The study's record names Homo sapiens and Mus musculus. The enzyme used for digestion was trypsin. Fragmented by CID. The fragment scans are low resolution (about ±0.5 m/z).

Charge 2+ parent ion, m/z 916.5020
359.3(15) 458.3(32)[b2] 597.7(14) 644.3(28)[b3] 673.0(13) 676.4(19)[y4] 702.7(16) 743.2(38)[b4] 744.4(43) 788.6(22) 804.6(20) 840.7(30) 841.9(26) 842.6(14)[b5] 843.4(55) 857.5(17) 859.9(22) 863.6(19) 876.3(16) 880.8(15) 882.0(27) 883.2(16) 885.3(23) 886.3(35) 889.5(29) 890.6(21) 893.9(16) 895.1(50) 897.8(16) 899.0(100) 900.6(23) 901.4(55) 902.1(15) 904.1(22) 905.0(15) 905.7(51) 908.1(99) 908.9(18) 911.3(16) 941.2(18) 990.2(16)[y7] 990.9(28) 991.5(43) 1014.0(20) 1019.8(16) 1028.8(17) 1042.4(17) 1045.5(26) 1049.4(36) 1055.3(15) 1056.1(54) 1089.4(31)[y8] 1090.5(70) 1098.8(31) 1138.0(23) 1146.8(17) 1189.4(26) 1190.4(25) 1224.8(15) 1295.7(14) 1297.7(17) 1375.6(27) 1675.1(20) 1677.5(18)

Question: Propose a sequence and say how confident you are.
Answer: (tmt)-EVWVVGEQGENK(tmt)
Probability correct: 99%
Close rivals: none

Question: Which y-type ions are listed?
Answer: y4, y7 and y8.

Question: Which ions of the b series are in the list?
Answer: b2, b3, b4 and b5.